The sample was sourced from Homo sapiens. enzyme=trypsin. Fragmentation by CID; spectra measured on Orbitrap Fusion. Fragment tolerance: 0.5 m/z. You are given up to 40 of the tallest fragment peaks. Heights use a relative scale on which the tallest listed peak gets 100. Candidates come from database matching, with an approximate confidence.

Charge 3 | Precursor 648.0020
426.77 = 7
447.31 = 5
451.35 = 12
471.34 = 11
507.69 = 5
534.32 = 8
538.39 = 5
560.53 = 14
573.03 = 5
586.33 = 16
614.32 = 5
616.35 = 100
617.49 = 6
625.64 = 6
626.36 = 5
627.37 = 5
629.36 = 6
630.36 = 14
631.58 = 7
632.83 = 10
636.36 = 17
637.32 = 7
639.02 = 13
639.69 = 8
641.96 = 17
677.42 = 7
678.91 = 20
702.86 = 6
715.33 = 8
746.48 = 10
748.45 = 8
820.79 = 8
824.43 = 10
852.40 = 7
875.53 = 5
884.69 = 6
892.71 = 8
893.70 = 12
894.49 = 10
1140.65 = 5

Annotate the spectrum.
  678.91 b9^2+
  641.96 prec-18^3+
  586.33 y6
  560.53 b3
  746.48 b4
  715.33 y7
  748.45 y13^2+
  534.32 y10^2+
  852.40 y8
  426.77 y8^2+
  884.69 b14^2+
  614.32 b8^2+
  875.53 b5
  447.31 b2

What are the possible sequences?
[TMTpro]-AAIWESQHEGPEGAR
Match confidence: 0.99

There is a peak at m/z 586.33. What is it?
mz=586.33; ion=y6; description=the last 6 residues (GPEGAR), charge 1+

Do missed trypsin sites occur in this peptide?
None present.

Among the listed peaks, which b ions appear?
b2, b3, b4, b5, b8, b9 and b14.

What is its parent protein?
Uncharacterized protein KIAA1671 (KIAA1671, Q9BY89), residues 854 to 868.